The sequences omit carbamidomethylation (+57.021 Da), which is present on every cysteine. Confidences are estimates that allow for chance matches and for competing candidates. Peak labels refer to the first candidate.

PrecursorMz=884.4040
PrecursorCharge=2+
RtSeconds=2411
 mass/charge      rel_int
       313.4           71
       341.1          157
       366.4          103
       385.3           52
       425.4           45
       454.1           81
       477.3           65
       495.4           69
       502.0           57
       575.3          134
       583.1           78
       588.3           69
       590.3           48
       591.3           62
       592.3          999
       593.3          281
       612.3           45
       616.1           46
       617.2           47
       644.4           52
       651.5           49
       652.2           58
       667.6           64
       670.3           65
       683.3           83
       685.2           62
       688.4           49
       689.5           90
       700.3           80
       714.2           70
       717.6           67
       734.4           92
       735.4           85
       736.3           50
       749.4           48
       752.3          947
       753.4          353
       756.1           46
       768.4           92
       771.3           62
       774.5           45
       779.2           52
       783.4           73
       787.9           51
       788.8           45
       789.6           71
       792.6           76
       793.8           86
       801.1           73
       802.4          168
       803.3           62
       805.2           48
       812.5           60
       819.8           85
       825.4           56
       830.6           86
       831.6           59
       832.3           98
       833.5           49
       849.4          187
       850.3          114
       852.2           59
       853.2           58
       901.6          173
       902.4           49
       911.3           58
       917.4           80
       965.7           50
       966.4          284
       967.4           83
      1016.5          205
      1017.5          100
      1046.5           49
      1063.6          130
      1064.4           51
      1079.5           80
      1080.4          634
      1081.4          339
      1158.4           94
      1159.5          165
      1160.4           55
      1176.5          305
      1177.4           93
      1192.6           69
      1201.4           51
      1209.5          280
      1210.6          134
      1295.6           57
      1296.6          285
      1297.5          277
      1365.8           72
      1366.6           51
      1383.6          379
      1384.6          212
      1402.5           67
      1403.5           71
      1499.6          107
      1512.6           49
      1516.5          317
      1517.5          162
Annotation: y5 592.3, y6 752.3, y8 966.4, y9 1080.4, y10 1209.5, y11 1296.6, y12 1383.6, y13 1512.6, b4 385.3, b7 688.4, b8 802.4, b10 1016.5, b11 1176.5, b13 1402.5, b14 1516.5, y4-H2O 477.3, y5-NH3 575.3, y6-H2O 734.4, y7-H2O 849.4, y12-H2O++ 683.3, b5-H2O 454.1, b7-H2O 670.3, b11-H2O 1158.4, b11-NH3 1159.5, b14-NH3 1499.6, y5 isotope 593.3, y6 isotope 753.4, b8 isotope 803.3, y8 isotope 967.4, b10 isotope 1017.5, y9 isotope 1081.4, b11-NH3 isotope 1160.4, b11 isotope 1177.4, y10 isotope 1210.6, y11 isotope 1297.5, b13 isotope 1403.5, b14 isotope 1517.5
Likeliest peptide: IAAESSENVDCPENPK[Label:13C(6)15N(2)]
Reliability: very strong, 99%
Competing matches: none found
PTMs: a heavy SILAC label on K16
Theoretical neutral mass: 1766.7872 Da
Bond coverage: 10 of 15
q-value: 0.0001
Protein: Leucine-rich repeat flightless-interacting protein 1 (LRRFIP1, Q32MZ4)
Location: 634-649
Precursor neutral mass: 1766.793 Da
Stretches of unproven order: I1-A3, V9-D10, P12-E13, P15-K16

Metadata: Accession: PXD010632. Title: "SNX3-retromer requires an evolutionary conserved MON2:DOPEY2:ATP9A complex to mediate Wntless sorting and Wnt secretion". The sample was sourced from Homo sapiens. Conditions of this sample: strain: RPE-1; material: cell lysate; extract: GFP nanotrap immunoprecipitation; silac channels: GFP (light), GFP-SNX3 (medium), GFP-SNX12 (heavy). Enzyme: trypsin. Acquisition details: instrument LTQ Orbitrap Velos, fragmentation CID. Fragment tolerance: 0.5 m/z.